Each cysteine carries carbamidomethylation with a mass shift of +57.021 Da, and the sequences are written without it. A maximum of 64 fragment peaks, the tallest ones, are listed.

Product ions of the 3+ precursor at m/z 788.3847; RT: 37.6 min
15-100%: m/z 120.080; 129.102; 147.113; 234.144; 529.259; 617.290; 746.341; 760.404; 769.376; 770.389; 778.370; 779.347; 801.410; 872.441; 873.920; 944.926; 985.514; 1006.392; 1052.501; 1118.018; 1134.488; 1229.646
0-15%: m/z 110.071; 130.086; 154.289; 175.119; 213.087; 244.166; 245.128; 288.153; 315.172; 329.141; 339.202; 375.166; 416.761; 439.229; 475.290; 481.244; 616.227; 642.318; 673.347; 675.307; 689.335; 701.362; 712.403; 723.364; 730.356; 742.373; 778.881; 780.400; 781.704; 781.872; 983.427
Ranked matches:
1. KMEEVCGGDKPFLAPNDLQSK | 99%
Modified residues: only the fixed ones
Elemental formula: C101H163N27O34S2
Calculated monoisotopic mass: 2362.1297 Da
Precursor mass error: +1.1 ppm
Matched intensity: 52%
Cleavages seen: 11 of 20
Protein match: Atlastin-1 (Atl1, Q8BH66)
Species: Mus musculus
Order not fixed by the main ion series: E3-V5, C6-D9, P11-F12, P15-D17, L18-Q19
Fragment matches: 120.080 immonium F; 129.102 y1-H2O; 130.086 y1-NH3; 147.113 y1; 234.144 y2; 245.128 PF internal; 475.290 y4; 617.290 b5; 746.341 b13++; 781.872 b14++; 801.410 y7; 872.441 y8; 873.920 y16++; 944.926 b17++; 985.514 y9; 1006.392 b9; 1052.501 y19++; 1118.018 y20++; 1134.488 b10; 1229.646 y11

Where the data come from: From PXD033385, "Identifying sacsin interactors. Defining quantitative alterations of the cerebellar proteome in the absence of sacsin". Species listed for the study: Homo sapiens and Mus musculus. Peptides were generated by digestion with trypsin. Fragmentation used: HCD.